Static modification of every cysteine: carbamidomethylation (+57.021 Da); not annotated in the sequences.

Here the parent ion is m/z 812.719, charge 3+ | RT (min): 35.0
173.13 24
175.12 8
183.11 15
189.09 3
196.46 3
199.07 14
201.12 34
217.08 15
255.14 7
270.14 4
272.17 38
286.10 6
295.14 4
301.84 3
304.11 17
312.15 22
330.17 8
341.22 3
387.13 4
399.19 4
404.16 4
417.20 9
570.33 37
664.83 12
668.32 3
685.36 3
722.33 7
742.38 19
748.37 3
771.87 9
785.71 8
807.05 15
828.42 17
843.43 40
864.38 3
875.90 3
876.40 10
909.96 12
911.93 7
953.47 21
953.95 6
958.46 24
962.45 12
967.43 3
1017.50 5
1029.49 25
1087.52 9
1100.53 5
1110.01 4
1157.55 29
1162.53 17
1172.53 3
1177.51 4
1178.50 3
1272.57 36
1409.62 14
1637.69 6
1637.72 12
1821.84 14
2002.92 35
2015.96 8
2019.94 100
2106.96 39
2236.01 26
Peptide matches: {"LSESPTALNNHDGAADTGDNAIPR": "99%"}
Calculated mass: 2435.1313 Da; Explained intensity: 78%; From protein: Kinase (SMACR_07786, A0A8S8ZLA3); Position in protein: 330-353; Protein's organism: Sordaria macrospora; Observed mass: 2435.135 Da
Labelled peaks:
175.12,y1 +R
272.17,y2 +P
570.33,y5 +NAI
685.36,y6 +D
742.38,y7 +G
843.43,y8 +T
958.46,y9 +D
1029.49,y10 +A
1100.53,y11 +A
1157.55,y12 +G
1272.57,y13 +D
1409.62,y14 +H
1637.72,y16 +NN
875.90,y17++ +L
1821.84,y18 +A
2019.94,y20 +PT
2106.96,y21 +S
2236.01,y22 +E
201.12,b2 +LS
330.17,b3 +E
417.20,b4 +S
876.40,b18++
255.14,y2-NH3
2002.92,y20-NH3
1110.01,y22-NH3++
183.11,b2-H2O
312.15,b3-H2O
399.19,b4-H2O
668.32,b7-H2O
173.13,a2
807.05,p-NH3+++
189.09,internal SE-CO
199.07,internal SE-H2O
217.08,internal SE
270.14,internal PTA
286.10,internal SES-H2O
304.11,internal SES

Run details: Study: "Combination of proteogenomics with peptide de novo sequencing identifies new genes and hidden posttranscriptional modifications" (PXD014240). Taxon: Sordaria macrospora. Sample conditions: strain: R19027 (wild type); genotype: wild type; genome: PRJNA391581; material: mycelium; time: 7 days; medium: BMM liquid medium; method: trypsin digestion, pH 8. The sample was digested using trypsin.